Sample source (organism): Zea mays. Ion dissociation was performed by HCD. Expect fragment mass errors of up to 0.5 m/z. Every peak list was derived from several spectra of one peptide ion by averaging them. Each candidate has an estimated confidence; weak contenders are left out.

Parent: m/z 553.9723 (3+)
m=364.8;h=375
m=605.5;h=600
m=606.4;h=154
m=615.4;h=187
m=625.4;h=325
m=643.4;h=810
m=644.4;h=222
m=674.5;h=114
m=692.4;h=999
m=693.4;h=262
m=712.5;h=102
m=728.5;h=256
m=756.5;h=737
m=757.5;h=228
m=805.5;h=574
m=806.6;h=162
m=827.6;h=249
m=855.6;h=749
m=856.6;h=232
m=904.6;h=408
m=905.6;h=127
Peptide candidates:
* SSRPNTIVLSGLSGSGK	good, 90%
Backbone bonds with an ion: 5 of 16
Residues whose order the peaks leave open: S1-T6, G11-K17
Ion assignments:
ion	m/z
y7	605.5
y7 13C	606.4
a6	615.4
b6-H2O	625.4
b6	643.4
b6 13C	644.4
y8	692.4
y8 13C	693.4
a7	728.5
b7	756.5
y9	805.5
y9 13C	806.6
b8	855.6
b8 13C	856.6
y10	904.6
y10 13C	905.6